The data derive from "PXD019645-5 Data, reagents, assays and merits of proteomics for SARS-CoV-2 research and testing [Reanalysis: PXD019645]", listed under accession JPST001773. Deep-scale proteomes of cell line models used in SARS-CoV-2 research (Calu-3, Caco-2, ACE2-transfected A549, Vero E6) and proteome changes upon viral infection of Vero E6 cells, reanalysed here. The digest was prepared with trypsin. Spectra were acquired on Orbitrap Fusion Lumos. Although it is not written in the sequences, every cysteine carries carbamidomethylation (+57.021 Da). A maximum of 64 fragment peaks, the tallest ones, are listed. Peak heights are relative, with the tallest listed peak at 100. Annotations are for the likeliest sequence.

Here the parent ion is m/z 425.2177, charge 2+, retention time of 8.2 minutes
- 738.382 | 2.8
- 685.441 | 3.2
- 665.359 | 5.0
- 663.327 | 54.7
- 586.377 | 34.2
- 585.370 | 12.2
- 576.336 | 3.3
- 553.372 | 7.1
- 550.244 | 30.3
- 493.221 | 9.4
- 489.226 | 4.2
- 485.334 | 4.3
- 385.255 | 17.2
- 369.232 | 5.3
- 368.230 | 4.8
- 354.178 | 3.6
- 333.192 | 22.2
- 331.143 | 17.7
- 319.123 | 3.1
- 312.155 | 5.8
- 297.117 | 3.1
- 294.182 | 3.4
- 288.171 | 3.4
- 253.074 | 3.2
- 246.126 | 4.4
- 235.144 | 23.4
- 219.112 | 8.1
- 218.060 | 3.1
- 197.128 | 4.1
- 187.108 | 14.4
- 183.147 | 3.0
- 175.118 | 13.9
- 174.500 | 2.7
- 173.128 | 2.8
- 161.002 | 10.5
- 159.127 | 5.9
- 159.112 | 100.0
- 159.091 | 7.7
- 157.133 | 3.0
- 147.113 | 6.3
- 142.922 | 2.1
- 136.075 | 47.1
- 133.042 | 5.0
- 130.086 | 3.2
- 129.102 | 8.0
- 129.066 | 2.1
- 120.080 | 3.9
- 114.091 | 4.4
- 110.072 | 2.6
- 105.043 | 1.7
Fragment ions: 147.113 -> y1; 333.192 -> y2; 493.221 -> y3; 550.244 -> y4; 663.327 -> y5; 187.108 -> b2; 129.102 -> y1-H2O; 130.086 -> y1-NH3; 159.112 -> a2; 218.060 -> internal GC; 331.143 -> internal LGC; 133.042 -> immonium C(cam); 159.091 -> immonium W
ID: SVLGCWK
Reliability: 0.98
Precursor mass error: -0.7 ppm
Matched intensity: 51%
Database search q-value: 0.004
Order not shown by the fragments: S1-V2